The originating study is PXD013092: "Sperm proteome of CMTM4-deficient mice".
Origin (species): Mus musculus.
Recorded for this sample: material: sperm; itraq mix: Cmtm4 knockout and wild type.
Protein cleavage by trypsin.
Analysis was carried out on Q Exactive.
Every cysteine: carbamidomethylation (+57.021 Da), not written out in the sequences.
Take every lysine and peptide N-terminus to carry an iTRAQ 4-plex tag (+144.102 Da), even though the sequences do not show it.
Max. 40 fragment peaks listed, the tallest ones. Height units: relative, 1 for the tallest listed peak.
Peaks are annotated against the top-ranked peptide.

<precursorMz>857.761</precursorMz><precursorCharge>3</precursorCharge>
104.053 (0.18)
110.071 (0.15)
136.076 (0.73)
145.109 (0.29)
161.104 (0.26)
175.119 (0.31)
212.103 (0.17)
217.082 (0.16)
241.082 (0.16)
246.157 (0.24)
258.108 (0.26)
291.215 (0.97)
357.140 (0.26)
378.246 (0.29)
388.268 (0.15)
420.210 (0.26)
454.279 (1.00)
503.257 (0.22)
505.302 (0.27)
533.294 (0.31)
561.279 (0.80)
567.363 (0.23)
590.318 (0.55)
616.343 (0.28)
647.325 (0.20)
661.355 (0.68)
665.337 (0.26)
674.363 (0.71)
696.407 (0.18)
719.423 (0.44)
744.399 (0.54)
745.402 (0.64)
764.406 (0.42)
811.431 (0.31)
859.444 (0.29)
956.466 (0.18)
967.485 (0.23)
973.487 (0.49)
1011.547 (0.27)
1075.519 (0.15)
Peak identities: 104.053 = imm M, 136.076 = imm Y, 145.109 = tag ion, 246.157 = b1, 258.108 = internal QE, 291.215 = y1, 454.279 = y2, 561.279 = b3, 567.363 = y3, 674.363 = b4, 696.407 = y4, 745.402 = b5, 811.431 = y5, 859.444 = b6, 956.466 = b7-NH3, 973.487 = b7, 1011.547 = y7
Candidate: TWELANNMQEAQSIDEIYK [99%]
PTMs: only the fixed ones
Formula: C107[13C]6H175N27[15N]2O37S
Share of listed intensity explained: 54%
Cleavages seen: 12 of 18
Protein: COP9 signalosome complex subunit 5 (Cops5, O35864)
Species: Mus musculus
Observed mass: 2570.261 Da
Order not shown by the fragments: W2-E3, M8-Q12, S13-I14